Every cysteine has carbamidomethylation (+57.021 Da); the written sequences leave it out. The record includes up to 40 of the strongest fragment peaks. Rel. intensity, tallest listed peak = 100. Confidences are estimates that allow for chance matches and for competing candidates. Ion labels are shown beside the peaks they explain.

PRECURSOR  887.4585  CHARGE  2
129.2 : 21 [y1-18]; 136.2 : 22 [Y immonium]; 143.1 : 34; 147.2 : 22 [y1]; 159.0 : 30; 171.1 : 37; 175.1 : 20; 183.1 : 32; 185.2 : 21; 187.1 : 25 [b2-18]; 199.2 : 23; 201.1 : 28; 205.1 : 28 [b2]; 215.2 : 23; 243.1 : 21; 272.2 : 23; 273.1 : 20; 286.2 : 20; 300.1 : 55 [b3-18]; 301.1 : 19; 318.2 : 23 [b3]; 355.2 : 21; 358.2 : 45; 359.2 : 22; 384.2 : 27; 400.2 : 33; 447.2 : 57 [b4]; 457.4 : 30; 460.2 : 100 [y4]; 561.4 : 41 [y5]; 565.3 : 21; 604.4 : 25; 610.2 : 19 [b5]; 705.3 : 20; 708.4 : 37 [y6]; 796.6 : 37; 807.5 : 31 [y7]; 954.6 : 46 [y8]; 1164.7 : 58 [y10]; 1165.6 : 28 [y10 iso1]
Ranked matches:
* FGIEYPIFVFTPSEK	very high, 99%
Calculated monoisotopic mass: 1772.9025 Da
Matched intensity: 49%
Bonds covered: 10 of 14
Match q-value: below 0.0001
Measured neutral mass: 1772.902 Da
Residues whose order the peaks leave open: F1-G2, P6-I7, P12-E14

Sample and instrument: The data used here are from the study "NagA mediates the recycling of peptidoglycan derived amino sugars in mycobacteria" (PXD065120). organism=Mycolicibacterium smegmatis. Experimental condition: material: whole cells; medium: Middlebrook 7H9; time: mid-exponential phase (OD600 0.8); genotype: nagA deletion mutant. The peptides come from proteins digested with trypsin. Spectra from Orbitrap Fusion. Expect fragment mass errors of up to 0.5 m/z.